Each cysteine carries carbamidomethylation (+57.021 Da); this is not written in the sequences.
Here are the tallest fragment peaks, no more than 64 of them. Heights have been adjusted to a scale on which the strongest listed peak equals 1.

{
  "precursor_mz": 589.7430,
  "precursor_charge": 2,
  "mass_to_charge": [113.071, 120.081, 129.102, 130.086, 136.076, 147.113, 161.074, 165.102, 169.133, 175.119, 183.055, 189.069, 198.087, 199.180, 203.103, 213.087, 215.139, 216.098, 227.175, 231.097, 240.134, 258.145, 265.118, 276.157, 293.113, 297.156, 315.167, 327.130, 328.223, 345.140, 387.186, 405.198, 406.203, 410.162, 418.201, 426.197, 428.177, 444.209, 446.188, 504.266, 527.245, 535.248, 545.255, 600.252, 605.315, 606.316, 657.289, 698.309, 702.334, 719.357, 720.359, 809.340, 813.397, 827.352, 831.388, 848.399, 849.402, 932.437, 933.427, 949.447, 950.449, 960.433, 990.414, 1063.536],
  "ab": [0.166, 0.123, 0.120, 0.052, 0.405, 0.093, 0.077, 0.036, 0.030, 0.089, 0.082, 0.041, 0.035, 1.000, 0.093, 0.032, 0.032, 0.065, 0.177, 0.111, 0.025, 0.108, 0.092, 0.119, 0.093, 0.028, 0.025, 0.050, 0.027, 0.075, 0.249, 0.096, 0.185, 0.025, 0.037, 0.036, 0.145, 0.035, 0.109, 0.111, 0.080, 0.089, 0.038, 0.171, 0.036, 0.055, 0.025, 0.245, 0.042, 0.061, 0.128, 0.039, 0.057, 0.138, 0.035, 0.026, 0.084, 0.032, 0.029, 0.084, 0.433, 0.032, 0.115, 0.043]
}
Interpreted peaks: y1+ +R = 175.119, y4+ +SGS = 406.203, y5+ +E = 535.248, y6+ +Y = 698.309, y7+ +E = 827.352, y8+ +Y = 990.414, b2+ +GM = 189.069, y7-H2O+ = 809.340, a2+ = 161.074, Y immonium = 136.076
Best hit: GMYEYESGSR [99%]
Elemental formula: C49H71N13O19S; Error: +0.4 ppm; Matched intensity: 21%; Residues the ladder does not order: G1-M2, S7-S9

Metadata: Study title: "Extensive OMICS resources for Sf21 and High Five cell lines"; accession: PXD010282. The study's record names Spodoptera frugiperda and Trichoplusia ni. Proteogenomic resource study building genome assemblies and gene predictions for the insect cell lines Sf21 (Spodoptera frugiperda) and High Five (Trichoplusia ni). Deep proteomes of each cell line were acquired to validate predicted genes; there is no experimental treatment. Sample conditions: strain: Sf21; material: cells; extract: tryptic peptides, high pH reversed-phase prefractionated; method: MaxQuant Andromeda peak list, HCD FTMS. Digestion protease: trypsin. The peak lists were processed by MaxQuant, which moves fragments of known charge to their 1+ m/z.